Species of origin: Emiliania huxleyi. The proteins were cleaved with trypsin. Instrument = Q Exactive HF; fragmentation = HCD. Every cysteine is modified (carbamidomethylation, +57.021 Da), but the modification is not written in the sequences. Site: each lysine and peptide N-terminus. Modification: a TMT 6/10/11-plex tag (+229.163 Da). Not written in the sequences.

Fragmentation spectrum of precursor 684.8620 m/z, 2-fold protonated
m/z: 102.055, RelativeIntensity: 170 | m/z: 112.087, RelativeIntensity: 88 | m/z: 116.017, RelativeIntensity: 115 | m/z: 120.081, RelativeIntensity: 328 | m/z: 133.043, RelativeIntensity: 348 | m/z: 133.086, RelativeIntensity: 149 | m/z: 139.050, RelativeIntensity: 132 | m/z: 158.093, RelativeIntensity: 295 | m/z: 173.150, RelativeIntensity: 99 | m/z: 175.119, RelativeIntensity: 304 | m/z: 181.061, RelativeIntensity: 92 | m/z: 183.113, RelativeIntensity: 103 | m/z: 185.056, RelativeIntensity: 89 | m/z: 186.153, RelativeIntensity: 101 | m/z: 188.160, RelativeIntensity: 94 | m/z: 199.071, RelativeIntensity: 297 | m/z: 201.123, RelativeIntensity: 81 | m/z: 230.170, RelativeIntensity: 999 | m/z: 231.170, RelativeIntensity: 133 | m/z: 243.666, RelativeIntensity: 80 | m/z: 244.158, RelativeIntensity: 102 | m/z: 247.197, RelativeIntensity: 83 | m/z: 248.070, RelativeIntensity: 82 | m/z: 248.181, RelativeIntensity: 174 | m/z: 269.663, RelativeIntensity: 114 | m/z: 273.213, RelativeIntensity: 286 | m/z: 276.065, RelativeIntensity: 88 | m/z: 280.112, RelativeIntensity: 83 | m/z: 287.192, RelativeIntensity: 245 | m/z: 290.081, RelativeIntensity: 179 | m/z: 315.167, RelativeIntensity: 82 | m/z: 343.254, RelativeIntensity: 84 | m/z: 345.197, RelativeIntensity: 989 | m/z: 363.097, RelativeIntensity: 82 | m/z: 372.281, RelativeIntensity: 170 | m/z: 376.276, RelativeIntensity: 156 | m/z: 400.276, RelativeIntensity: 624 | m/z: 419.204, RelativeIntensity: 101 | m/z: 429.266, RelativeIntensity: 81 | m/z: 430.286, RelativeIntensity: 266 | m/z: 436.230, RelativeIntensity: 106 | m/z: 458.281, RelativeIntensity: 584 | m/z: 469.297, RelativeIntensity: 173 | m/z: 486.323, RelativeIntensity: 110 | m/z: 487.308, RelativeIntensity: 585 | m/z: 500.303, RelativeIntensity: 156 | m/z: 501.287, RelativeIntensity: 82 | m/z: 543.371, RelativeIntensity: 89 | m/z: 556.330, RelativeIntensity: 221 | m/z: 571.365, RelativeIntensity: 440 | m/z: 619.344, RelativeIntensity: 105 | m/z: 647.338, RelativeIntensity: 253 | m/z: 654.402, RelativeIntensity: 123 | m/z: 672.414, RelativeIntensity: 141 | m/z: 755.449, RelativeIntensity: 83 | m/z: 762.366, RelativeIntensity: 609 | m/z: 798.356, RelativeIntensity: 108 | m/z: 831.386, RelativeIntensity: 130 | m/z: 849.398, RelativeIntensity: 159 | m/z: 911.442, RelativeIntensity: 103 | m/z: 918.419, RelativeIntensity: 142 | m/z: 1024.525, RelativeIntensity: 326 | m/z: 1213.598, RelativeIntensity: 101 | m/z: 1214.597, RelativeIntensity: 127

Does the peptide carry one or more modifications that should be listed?
Modifications to report: none.

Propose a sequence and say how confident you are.
DLITTCFGGR
Estimated probability: 0.99

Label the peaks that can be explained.
230.170 -> cleaved tag, 345.197 -> b1+, 458.281 -> b2+, 571.365 -> b3+, 133.043 -> imm(C(cam)), 120.081 -> imm(F), 1024.525 -> y9+, 175.119 -> y1+, 158.093 -> y1-NH3+, 430.286 -> a2+, 672.414 -> b4+, 654.402 -> b4-H2O+, 798.356 -> y7+, 436.230 -> y4+, 911.442 -> y8+, 419.204 -> y4-NH3+, 543.371 -> a3+, 112.087 -> imm(R-NH3), 755.449 -> b5-H2O+

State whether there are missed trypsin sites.
None were missed.